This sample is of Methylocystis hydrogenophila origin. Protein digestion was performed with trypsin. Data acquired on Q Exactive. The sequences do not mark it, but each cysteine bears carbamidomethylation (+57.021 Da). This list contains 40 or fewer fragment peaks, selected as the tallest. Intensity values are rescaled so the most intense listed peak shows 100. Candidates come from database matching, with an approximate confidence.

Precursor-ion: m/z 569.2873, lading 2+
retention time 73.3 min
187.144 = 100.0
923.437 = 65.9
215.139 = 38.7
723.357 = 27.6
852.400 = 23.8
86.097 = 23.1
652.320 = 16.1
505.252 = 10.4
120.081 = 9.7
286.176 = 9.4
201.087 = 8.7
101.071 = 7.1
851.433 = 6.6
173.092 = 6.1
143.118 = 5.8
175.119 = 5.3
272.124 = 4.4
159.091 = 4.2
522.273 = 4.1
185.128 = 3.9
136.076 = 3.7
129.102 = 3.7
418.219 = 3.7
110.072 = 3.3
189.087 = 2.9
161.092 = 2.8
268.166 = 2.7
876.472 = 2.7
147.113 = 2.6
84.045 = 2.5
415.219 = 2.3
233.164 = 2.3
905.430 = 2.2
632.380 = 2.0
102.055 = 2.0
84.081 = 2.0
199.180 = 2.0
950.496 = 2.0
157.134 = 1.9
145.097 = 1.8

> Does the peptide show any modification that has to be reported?
No, none.

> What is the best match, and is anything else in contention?
TLAEAFSGWR
Assignment confidence: secure, 99%
Next best: nothing close

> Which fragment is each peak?
84.05 [imm(E-H2O)], 86.10 [imm(L/I)], 102.06 [imm(E)], 120.08 [imm(F)], 157.13 [LA-CO internal], 159.09 [imm(W)], 173.09 [AE-CO internal], 175.12 [y1], 185.13 [LA internal], 187.14 [a2], 201.09 [AE internal], 215.14 [b2], 268.17 [b3-H2O], 272.12 [AEA internal], 286.18 [b3], 415.22 [b4], 418.22 [y3], 505.25 [y4], 652.32 [y5], 723.36 [y6], 852.40 [y7], 905.43 [y8-H2O], 923.44 [y8]

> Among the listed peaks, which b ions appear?
b2, b3 and b4.